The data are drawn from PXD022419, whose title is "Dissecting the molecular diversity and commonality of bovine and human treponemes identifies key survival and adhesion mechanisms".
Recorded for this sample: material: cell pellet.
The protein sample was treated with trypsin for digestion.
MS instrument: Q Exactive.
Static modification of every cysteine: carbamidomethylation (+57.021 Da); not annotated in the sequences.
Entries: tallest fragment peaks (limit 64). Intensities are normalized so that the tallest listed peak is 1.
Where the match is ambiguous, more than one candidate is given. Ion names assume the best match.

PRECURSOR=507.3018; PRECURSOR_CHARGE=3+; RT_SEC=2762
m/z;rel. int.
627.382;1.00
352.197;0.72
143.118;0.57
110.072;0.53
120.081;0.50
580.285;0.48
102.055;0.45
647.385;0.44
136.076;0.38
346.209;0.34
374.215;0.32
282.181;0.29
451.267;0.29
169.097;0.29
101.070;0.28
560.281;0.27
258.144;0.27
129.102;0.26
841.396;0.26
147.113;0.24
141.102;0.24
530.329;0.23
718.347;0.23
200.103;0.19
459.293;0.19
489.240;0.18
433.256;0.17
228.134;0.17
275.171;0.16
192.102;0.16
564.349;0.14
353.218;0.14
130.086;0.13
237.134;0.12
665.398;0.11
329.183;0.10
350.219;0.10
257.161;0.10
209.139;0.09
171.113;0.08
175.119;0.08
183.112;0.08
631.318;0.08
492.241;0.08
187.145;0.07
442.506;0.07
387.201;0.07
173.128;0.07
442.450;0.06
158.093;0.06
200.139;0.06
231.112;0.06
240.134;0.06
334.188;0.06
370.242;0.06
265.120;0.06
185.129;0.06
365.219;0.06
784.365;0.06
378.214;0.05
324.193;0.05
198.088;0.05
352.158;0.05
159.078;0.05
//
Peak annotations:
147.113 y1
275.171 y2
346.209 y3
459.293 y4
530.329 y5
627.382 y6
352.197 b3
451.267 b4
564.349 b5
665.398 b6
129.102 y1-H2O
130.086 y1-NH3
257.161 y2-H2O
258.144 y2-NH3
329.183 y3-NH3
334.188 b3-H2O
433.256 b4-H2O
647.385 b6-H2O
187.145 a2
141.102 int. PA-CO
169.097 int. PA
185.129 int. AL
200.103 int. AQ
209.139 int. HV-CO
237.134 int. HV
282.181 int. PAL
350.219 int. LHV
353.218 int. PALA
101.070 immonium Q
102.055 immonium E
110.072 immonium H
Peptide call: TLHVLTVEPALAQK (prob. 99%)
PTMs: none
Chemical formula: C69H118N18O20
Theoretical neutral mass: 1518.8770 Da
Share of listed intensity explained: 61%
Backbone bonds with an ion: 10 of 13
Source protein: Flagellar biosynthesis protein FlhA (flhA, A0AA87TEL3)
Residues the ladder does not order: T1-H3, V7-E8
Another precursor seems to contribute: YTLNLAQSAADQAR [z=3] - y1 175.119, b2 265.120, y3 374.215, y4 489.240, b4 492.241, y5 560.281, y6 631.318, y7 718.347